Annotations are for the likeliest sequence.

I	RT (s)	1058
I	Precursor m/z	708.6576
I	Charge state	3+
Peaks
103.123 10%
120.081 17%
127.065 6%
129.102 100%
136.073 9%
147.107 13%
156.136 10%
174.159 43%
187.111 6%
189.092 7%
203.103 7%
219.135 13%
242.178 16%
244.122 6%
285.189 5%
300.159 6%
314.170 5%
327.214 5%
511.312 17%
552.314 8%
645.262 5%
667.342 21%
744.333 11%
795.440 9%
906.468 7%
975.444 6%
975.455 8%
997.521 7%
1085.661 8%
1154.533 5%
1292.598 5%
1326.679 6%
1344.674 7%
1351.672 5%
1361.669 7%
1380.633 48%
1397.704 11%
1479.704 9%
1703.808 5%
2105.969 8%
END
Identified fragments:
y4	552.31
y5 +D	667.34
y6 +K	795.44
y9 +DDE	1154.53
y11 +PE	1380.63
y12 +V	1479.70
y14 +SH	1703.81
b6	645.26
b7 +V	744.33
y7-18	906.47
immonium F	120.08
Possible identities:
* DGTFSHVPEDDEKDYITR - 90%
Formula: C91H134N24O35 | Calculated mass: 2122.9443 Da | Error: +3.1 ppm | Intensity explained: 29% | Bonds covered: 7 of 17 | Neutral mass: 2122.951 Da | Stretches of unproven order: D1-F4, S5-H6, P8-E9, D10-E12, Y15-R18

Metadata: Proteolytic enzyme: trypsin.